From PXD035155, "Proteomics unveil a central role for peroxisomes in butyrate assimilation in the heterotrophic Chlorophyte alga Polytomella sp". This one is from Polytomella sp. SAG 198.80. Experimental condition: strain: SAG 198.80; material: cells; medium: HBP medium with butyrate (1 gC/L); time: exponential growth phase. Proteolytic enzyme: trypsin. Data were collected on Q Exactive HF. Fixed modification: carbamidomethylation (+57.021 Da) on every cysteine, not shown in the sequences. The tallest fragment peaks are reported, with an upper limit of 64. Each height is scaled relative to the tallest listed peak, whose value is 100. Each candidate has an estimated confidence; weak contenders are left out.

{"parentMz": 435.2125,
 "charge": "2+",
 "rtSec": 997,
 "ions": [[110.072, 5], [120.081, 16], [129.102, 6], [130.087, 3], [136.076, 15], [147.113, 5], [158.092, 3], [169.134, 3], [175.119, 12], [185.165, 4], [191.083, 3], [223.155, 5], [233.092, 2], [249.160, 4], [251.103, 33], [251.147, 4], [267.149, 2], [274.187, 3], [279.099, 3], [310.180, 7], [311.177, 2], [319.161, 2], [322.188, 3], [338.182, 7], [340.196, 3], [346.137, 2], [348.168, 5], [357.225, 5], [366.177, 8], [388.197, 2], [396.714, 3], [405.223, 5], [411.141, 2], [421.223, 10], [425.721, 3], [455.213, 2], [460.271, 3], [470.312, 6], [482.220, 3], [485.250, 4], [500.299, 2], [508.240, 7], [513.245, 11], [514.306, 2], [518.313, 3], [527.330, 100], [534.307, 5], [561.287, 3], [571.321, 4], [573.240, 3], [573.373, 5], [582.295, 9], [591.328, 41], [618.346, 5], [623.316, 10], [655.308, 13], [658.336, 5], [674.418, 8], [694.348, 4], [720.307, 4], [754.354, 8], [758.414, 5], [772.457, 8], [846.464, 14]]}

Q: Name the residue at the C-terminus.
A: Arginine [R].

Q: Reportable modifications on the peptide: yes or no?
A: Yes. The peptide carries the following: oxidation on M5.

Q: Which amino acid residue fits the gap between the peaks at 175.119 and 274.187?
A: For a gap of 99.068, the match is valine (V), with residue mass 99.068.

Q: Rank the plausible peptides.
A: DYGIM(+15.99)VR (confidence 99%)

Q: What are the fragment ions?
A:
y1	175.12
y2	274.19
y3	421.22
y4	534.31
y5	591.33
b2	279.10
y1-NH3	158.09
y3-CH4SO	357.23
y4-CH4SO	470.31
y5-CH4SO	527.33
a2	251.10
Y immonium	136.08

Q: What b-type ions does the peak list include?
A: b2.

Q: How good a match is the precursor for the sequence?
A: theoretical_mz=435.2129; error=-1.0 ppm.

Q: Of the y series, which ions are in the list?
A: y1, y2, y3, y4 and y5.

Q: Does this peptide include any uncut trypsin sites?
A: No, none.